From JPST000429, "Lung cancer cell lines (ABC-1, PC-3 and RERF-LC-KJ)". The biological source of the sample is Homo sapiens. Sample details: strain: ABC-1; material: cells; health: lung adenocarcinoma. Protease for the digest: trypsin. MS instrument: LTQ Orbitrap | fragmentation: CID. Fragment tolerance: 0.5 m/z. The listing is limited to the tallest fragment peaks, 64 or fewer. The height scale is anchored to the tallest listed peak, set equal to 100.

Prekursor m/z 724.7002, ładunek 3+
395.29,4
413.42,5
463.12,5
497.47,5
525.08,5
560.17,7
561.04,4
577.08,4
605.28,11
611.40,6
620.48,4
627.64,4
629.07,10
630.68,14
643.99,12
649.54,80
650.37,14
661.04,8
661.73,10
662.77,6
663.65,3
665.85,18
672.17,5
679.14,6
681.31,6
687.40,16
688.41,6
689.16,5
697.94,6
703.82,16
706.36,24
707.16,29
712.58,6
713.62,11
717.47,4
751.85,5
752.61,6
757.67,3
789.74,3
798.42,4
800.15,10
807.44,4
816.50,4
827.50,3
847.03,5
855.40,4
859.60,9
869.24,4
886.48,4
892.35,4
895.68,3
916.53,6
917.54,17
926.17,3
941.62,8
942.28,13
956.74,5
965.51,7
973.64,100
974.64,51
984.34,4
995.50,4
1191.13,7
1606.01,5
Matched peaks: 560.17 -> y9++, 629.07 -> y10++, 630.68 -> y16+++, 649.54 -> y17+++, 687.40 -> y18+++, 751.85 -> y12++, 798.42 -> y6, 859.60 -> y14++, 926.17 -> b17++, 973.64 -> y17++
Interpretation: LLGGNSQFVHPSHHPEIM(ox)R (99%)
Modified residues: oxidation on M18 | Elemental formula: C95H146N30O27S | Calculated monoisotopic mass: 2171.0694 Da | Bonds covered: 9 of 18 | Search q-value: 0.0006 | Protein: sn-1-specific diacylglycerol lipase ABHD11 (ABHD11, Q8NFV4) | Organism: Homo sapiens | Measured neutral mass: 2171.079 Da | Termini: one end was not made by the enzyme | Order taken from the database: G4-N5, S6-Q7, F8-V9, P11-H13, H14-I17, M18-R19